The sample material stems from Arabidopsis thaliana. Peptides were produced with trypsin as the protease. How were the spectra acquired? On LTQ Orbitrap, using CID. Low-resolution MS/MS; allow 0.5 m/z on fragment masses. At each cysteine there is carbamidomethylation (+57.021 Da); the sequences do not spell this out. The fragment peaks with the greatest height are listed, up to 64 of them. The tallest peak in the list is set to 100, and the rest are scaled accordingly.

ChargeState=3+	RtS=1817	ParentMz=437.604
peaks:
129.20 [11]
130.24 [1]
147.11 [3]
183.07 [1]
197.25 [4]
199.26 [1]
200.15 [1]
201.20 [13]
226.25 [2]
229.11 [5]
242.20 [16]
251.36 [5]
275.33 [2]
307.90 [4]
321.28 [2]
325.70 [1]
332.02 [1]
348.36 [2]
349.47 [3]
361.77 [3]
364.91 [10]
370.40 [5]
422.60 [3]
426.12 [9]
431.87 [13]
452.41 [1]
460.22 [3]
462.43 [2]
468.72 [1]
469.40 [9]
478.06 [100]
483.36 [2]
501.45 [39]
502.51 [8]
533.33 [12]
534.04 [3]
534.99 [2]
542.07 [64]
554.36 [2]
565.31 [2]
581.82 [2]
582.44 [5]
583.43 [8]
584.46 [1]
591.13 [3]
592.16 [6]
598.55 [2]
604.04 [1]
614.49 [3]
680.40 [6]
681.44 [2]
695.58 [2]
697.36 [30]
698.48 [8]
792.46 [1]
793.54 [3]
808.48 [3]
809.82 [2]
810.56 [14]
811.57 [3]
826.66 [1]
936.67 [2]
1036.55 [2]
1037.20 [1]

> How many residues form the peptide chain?
It has 11 residues.

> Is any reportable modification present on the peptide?
None to report.

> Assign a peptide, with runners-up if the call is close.
DLKPENILLKK 99%

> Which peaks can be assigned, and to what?
y(1)-H2O: 129.20
y(1): 147.11
a(2): 201.20
b(2): 229.11
y(4) 2+: 251.36
y(2): 275.33
y(5) 2+: 307.90
b(6) 2+: 349.47
y(9) 3+: 361.77
y(6) 2+: 364.91
y(3)-H2O: 370.40
parent-H2O 3+: 431.87
y(8) 2+: 478.06
y(4): 501.45
y(4) iso1: 502.51
y(9)-H2O 2+ or y(9)-NH3 2+: 533.33
y(9) 2+: 542.07
b(5): 583.43
b(5) iso1: 584.46
y(5): 614.49
b(6)-NH3: 680.40
b(6)-NH3 iso1: 681.44
b(6): 697.36
b(6) iso1: 698.48
b(7)-NH3: 793.54
b(7): 810.56
b(7) iso1: 811.57

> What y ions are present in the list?
y1, y2, y4, y5, y6, y8 and y9.

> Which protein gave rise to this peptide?
Phototropin-2 (PHOT2, P93025), residues 702 to 712; the same sequence is also encoded elsewhere (other genes: 1).